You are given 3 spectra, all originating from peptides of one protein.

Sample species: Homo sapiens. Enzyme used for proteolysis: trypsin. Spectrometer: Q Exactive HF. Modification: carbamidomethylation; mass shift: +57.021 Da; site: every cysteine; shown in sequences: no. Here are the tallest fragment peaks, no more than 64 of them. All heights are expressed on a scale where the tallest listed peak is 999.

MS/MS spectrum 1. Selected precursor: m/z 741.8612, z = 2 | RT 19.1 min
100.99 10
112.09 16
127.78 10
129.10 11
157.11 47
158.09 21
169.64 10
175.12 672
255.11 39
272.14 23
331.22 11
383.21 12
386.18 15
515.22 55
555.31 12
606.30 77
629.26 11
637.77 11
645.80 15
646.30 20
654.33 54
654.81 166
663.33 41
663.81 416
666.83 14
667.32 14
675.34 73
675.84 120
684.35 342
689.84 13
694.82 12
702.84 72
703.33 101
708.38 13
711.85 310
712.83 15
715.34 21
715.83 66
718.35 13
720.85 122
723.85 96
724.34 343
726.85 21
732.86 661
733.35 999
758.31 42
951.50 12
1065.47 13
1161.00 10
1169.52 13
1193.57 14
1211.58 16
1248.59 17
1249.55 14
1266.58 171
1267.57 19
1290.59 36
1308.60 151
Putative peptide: DRNENEIGHSRR
Match probability: 99%
Competing matches: none
Labelled peaks: 112.09 -> imm(R-NH3), 157.11 -> y1-H2O, 158.09 -> y1-NH3, 175.12 -> y1, 255.11 -> b2-NH3, 272.14 -> b2, 331.22 -> y2, 386.18 -> b3, 515.22 -> b4, 555.31 -> y4, 606.30 -> y10²⁺, 629.26 -> b5, 645.80 -> b11-H2O²⁺, 646.30 -> b11-NH3²⁺, 654.81 -> b11²⁺, 675.34 -> y11-H2O²⁺, 675.84 -> y11-NH3²⁺, 684.35 -> y11²⁺, 708.38 -> y6-NH3, 732.86 -> prec-H2O²⁺, 733.35 -> prec-NH3²⁺, 758.31 -> b6, 1065.47 -> b9, 1193.57 -> y10-H2O, 1211.58 -> y10, 1290.59 -> b11-H2O, 1308.60 -> b11

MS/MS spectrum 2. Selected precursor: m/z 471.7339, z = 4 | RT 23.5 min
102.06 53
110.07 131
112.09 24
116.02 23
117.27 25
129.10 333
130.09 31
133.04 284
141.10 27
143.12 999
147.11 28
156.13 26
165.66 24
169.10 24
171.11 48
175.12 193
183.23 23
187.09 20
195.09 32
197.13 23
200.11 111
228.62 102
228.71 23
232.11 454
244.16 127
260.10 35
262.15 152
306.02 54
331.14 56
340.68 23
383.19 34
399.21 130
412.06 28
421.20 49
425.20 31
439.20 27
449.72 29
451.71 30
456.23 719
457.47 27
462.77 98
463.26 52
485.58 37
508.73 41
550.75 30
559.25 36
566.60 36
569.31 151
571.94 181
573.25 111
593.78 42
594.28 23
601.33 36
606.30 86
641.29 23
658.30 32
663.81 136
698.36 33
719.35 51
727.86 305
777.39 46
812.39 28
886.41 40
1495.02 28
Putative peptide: GICVKDRNENEIGHSR
Match probability: 99%
Competing matches: none
Labelled peaks: 102.06 -> imm(E), 110.07 -> imm(H), 112.09 -> imm(R-NH3), 133.04 -> imm(C(cam)), 143.12 -> a2, 171.11 -> b2, 175.12 -> y1, 195.09 -> GH internal, 200.11 -> y3²⁺, 228.62 -> y4²⁺, 232.11 -> CV-CO internal, 260.10 -> CV internal, 262.15 -> y2, 331.14 -> b3, 340.68 -> y6-H2O²⁺, 399.21 -> y3, 439.20 -> b11³⁺, 456.23 -> y4, 485.58 -> y12³⁺, 569.31 -> y5, 571.94 -> y14³⁺, 593.78 -> b10²⁺, 606.30 -> y10²⁺, 658.30 -> b11²⁺, 663.81 -> y11²⁺, 698.36 -> y6, 719.35 -> y12-NH3²⁺, 727.86 -> y12²⁺, 777.39 -> y13²⁺, 812.39 -> y7

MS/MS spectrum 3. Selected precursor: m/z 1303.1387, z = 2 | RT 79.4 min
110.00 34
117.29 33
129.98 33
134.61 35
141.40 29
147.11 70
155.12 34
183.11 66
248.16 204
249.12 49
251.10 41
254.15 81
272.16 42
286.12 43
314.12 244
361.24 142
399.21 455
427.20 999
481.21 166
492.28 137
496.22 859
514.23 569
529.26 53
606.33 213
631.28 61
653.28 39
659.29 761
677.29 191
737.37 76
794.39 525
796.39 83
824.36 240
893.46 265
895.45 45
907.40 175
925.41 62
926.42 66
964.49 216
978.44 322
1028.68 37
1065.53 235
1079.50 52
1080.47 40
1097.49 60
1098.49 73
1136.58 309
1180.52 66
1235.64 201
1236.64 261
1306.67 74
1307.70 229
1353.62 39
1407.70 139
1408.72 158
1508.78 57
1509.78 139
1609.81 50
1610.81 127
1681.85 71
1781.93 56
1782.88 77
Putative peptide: (-17.03)-QMALSYFTATTTAVATAVGMNMLTK
Match probability: 99%
Competing matches: none
Labelled peaks: 147.11 -> y1, 248.16 -> y2, 249.12 -> FT internal, 251.10 -> SY internal, 254.15 -> ALS-H2O internal, 272.16 -> ALS internal, 286.12 -> a3, 314.12 -> b3, 361.24 -> y3, 399.21 -> a4, 427.20 -> b4, 492.28 -> y4, 496.22 -> b5-H2O, 514.23 -> b5, 606.33 -> y5, 659.29 -> b6-H2O, 677.29 -> b6, 737.37 -> y6, 794.39 -> y7, 824.36 -> b7, 893.46 -> y8, 907.40 -> b8-H2O, 925.41 -> b8, 964.49 -> y9, 978.44 -> b9-H2O, 1065.53 -> y10, 1079.50 -> b10-H2O, 1080.47 -> b10-NH3, 1097.49 -> b10, 1098.49 -> b10 M+1, 1136.58 -> y11, 1180.52 -> b11-H2O, 1235.64 -> y12, 1236.64 -> y12 M+1, 1306.67 -> y13, 1353.62 -> b13-NH3, 1508.78 -> y15, 1609.81 -> y16, 1781.93 -> y18

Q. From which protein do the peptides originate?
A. Sideroflexin-2 (SFXN2, Q96NB2).

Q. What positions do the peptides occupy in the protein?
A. QMALSYFTATTTAVATAVGMNMLTK (145-169), GICVKDRNENEIGHSR (203-218), DRNENEIGHSRR (208-219).

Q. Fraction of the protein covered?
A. 42 of 322 residues (13%).